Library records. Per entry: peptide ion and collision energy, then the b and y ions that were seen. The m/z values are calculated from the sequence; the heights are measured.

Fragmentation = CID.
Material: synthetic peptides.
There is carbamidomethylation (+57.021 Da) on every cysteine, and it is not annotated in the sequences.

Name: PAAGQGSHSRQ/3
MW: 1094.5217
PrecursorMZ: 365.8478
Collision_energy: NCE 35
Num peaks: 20
147.0764 20 y1
169.0972 130 b2
240.1343 20 b3
264.1379 80 y4 2+
303.1775 10 y2
307.6539 20 y5 2+
336.1646 40 y6 2+
353.6670 60 b8 2+
390.2096 110 y3
397.1830 20 b9 2+
400.1939 30 y7 2+
425.2143 20 b5
428.7047 190 y8 2+
464.2232 979 y9 2+
475.2336 50 b10 2+
482.2358 40 b6
499.7418 999 y10 2+
527.2685 70 y4
614.3005 10 y5
671.3220 40 y6

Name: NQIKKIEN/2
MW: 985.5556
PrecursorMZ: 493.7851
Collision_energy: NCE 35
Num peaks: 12
243.1088 562 b2
356.1928 250 b3
363.2371 31 b6 2+
372.7343 62 y6 2+
427.7584 343 b7 2+
436.7636 999 y7 2+
484.2878 905 b4
503.2824 187 y4
612.3828 62 b5
631.3774 562 y5
725.4669 31 b6
744.4614 749 y6

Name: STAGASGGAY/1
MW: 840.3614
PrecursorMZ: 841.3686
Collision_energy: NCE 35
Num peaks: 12
253.1183 25 y2
310.1397 25 y3
367.1612 51 y4
388.1827 63 b5
454.1932 329 y5
475.2147 114 b6
525.2303 152 y6
532.2361 76 b7
582.2518 379 y7
589.2576 177 b8
653.2889 670 y8
660.2947 999 b9

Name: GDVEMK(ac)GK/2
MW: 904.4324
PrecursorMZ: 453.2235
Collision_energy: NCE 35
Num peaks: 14
147.1128 10 y1
173.0557 70 b2
204.1343 180 y2
272.1241 290 b3
367.1993 909 y6 2+
374.2398 270 y3
401.1667 270 b4
424.7128 30 y7 2+
505.2803 759 y4
532.2072 140 b5
634.3229 999 y5
702.3127 240 b6
733.3913 250 y6
759.3342 40 b7

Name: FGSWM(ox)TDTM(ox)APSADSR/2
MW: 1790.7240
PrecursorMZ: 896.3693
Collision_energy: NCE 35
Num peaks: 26
262.1510 90 y2
377.1779 70 y3
448.2150 30 y4
478.2085 20 b4
533.7271 10 y10 2+
535.2471 50 y5
625.2439 60 b5
632.2998 999 y6
657.7687 30 y12 2+
703.3369 410 y7
726.2916 30 b6
750.8083 150 y13 2+
794.3243 50 y14 2+
822.8351 20 y15 2+
841.3185 150 b7
850.3723 130 y8
942.3662 20 b8
951.4200 260 y9
1066.4470 150 y10
1089.4016 90 b9
1160.4387 230 b10
1167.4946 230 y11
1314.5300 140 y12
1344.5236 20 b12
1415.5607 50 b13
1530.5875 110 b14

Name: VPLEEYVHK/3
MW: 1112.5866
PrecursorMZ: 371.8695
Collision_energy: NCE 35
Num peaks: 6
197.1284 10 b2
273.6554 30 y4 2+
459.2400 160 y7 2+
507.7664 999 y8 2+
568.2977 20 b5
804.3887 10 y6